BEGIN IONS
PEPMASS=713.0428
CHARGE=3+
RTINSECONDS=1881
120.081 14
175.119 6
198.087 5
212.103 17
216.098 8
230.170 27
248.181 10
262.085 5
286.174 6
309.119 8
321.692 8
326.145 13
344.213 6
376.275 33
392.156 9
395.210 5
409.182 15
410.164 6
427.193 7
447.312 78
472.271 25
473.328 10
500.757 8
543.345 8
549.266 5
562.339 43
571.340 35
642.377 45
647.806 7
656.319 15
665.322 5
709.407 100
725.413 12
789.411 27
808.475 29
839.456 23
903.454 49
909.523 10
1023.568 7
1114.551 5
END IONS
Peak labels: 376.275: y1 +K[TMT6plex], 447.312: y2 +A, 562.339: y3 +D, 709.407: y4 +F, 808.475: y5 +V, 909.523: y6 +T, 1023.568: y7 +N, 344.213: b1 +[TMT6plex]-N, 472.271: b2 +Q, 571.340: b3 +V, 642.377: b4 +A, 789.411: b5 +M[Oxidation], 903.454: b6 +N, 1114.551: b8 +PN, 725.413: b5-CH4SO, 839.456: b6-CH4SO, 543.345: a3, 198.087: internal NT-H2O, 212.103: internal NP, 216.098: internal NT, 262.085: internal M[Oxidation]N, 326.145: internal NPN, 427.193: internal PNNT, 120.081: immonium F, 230.170: cleaved tag
Proposed sequence: [TMT6plex]-NQVAM[Oxidation]NPNNTVFDAK[TMT6plex] 99%
PTMs: a TMT 6/10/11-plex tag on the N-terminus, oxidation on M5 and a TMT 6/10/11-plex tag on K15
Elemental formula: C86[13C]8H151N23[15N]2O29S
Calculated monoisotopic mass: 2136.1039 Da
Error: +1.2 ppm
Bond coverage: 13 of 14
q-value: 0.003
Protein match: Heat shock 70 kDa protein cognate 4 (HSP70, B5AMI7)

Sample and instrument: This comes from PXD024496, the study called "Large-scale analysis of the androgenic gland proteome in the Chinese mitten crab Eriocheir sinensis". The sample derives from Eriocheir sinensis. Recorded for this sample: material: androgenic gland. The protease here was trypsin. The measurements used Q Exactive HF as the mass spectrometer and HCD for fragmentation.